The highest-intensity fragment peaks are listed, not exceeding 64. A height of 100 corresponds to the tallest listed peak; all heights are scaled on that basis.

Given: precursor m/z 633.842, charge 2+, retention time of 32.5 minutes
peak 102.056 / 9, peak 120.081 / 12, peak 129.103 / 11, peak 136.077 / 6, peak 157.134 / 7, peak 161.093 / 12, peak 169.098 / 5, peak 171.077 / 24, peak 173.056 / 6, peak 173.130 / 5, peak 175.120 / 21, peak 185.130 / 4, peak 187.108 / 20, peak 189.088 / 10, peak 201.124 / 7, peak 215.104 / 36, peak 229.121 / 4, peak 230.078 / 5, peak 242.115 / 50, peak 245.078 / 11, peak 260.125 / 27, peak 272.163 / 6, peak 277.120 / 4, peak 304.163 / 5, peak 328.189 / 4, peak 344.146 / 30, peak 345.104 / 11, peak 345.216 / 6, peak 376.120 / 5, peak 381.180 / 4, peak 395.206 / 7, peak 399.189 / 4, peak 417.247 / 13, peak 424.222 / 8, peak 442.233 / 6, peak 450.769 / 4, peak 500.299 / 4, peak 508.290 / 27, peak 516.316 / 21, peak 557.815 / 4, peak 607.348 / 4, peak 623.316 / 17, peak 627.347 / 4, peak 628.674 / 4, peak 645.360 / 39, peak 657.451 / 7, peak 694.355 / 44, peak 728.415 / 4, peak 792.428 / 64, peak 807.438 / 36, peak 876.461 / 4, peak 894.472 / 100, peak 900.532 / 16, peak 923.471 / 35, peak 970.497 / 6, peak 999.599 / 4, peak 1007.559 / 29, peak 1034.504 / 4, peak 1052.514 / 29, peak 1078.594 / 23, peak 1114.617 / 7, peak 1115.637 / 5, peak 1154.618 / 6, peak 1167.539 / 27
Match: TSALSLADLGYR [very strong]
Modified residues: none; Chemical formula: C55H91N15O19; Theoretical neutral mass: 1265.6616 Da; Bond coverage: 9 of 11; Termini: one end was not made by the enzyme; Order not shown by the fragments: T1-S2, G10-Y11
Fragment ions: 175.120 [y1]; 395.206 [y3]; 508.290 [y4]; 623.316 [y5]; 694.355 [y6]; 807.438 [y7]; 894.472 [y8]; 1007.559 [y9]; 1078.594 [y10]; 189.088 [b2]; 260.125 [b3]; 876.461 [y8-H2O]; 171.077 [b2-H2O]; 242.115 [b3-H2O]; 442.233 [b5-H2O]; 161.093 [a2]; 157.134 [int(AL-CO)]; 173.130 [int(LS-CO)]; 185.130 [int(AL)]; 201.124 [int(LS)]; 229.121 [int(DL)]; 272.163 [int(SAL)]; 136.077 [imm Y]

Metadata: Sample organism: Desulfofundulus sp. TPOSR. Sample details: strain: TPOSR (DSM 110707); genome: GCF_011393055.1; material: cells; treatment: lactate (20 mM) as electron donor; time: mid-exponential phase. The proteins were cleaved with trypsin. Instrument = Orbitrap Exploris 480; fragmentation = HCD.